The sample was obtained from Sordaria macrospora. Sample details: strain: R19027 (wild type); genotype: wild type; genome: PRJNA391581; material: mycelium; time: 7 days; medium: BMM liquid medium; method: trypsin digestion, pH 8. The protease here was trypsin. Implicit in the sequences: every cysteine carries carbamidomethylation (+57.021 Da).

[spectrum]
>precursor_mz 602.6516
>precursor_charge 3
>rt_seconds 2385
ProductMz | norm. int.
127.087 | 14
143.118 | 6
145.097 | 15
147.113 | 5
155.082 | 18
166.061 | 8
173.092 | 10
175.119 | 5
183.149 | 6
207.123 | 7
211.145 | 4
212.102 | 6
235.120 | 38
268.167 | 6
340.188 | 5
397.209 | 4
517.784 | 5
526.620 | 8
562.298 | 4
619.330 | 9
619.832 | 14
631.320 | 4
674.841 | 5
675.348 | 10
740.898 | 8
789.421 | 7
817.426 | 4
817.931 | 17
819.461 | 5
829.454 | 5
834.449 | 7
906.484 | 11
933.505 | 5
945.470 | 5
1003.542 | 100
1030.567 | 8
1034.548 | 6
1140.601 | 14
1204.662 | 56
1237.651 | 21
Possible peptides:
  ATGPLEPHPSETTSLLR: 0.90
Molecular formula: C78H128N22O27
Mass error: +0.6 ppm
Explained intensity: 59%
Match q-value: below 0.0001
Protein match: MATE efflux family protein (SMACR_08334, A0A8S8ZMN5)
Residues the ladder does not order: A1-T2, G3-E6, E11-L16
Fragment annotation: 145.097 a2, 155.082 b2-H2O, 173.092 b2, 175.119 y1, 183.149 int(PL-CO), 207.123 int(PH-CO), 211.145 int(PL), 212.102 b3-H2O, 235.120 int(PH), 268.167 int(GPL), 340.188 int(PLE), 397.209 int(GPLE), 619.330 y11++, 674.841 y12-H2O++, 817.426 y15++, 819.461 y7, 906.484 y8, 1003.542 y9, 1140.601 y10, 1237.651 y11